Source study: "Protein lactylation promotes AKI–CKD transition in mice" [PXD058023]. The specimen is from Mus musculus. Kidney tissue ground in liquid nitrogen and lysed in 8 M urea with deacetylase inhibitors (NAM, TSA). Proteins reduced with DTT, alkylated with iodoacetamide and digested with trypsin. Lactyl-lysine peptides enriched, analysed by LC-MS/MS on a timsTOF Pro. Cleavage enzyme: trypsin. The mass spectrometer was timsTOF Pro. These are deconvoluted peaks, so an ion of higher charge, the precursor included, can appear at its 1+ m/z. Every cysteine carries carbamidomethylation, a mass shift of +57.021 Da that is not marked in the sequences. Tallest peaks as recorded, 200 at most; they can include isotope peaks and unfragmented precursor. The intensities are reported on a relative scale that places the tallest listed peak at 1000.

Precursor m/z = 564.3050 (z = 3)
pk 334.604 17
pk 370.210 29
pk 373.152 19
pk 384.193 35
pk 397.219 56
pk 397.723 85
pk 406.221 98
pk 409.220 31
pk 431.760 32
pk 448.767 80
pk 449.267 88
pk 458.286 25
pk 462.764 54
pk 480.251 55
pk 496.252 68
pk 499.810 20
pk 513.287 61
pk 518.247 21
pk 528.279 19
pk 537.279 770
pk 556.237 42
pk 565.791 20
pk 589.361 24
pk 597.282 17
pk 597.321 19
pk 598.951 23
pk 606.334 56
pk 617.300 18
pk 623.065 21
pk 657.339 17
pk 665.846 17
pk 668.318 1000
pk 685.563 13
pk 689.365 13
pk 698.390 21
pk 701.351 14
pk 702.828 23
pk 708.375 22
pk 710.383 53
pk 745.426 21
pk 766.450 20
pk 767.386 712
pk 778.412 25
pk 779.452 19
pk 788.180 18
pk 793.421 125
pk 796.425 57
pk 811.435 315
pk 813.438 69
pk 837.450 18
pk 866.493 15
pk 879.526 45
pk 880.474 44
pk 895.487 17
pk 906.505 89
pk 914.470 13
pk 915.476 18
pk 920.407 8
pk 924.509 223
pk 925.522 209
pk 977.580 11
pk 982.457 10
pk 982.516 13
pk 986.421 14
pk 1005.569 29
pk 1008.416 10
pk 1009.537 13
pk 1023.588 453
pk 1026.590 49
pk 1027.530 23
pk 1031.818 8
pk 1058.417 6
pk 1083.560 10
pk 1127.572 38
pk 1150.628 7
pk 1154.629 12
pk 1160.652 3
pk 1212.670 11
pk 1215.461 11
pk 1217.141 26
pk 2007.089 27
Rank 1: KFGYK[hydroxyisobutyryl]TIVMGASFR - very likely, 90%
PTMs: hydroxyisobutyrylation on K5
Molecular formula: C79H123N19O20S
Precursor mass error: +1.1 ppm
Matched intensity: 72%
Backbone bonds with an ion: 9 of 13
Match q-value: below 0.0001
Protein: Transaldolase (Taldo1, Q93092)
Location: 226-239
Protein's organism: Mus musculus
Precursor neutral mass: 1689.893 Da
Order not shown by the fragments: K1-F2, G3-Y4, S12-R14
Explained peaks: 668.32 y6, 537.28 y5, 767.39 y7, 1023.59 b8, 811.44 b6, 924.51 b7, 793.42 b6-H2O, 406.22 b6++, 906.51 b7-H2O, 496.25 b4, 397.22 b6-H2O++, 606.33 b10++, 480.25 y4, 462.76 b7++, 710.38 b5, 880.47 y8, 384.19 y7++, 409.22 y3, 1005.57 b8-H2O, 708.38 y12++, 597.32 b10-H2O++, 1154.63 b9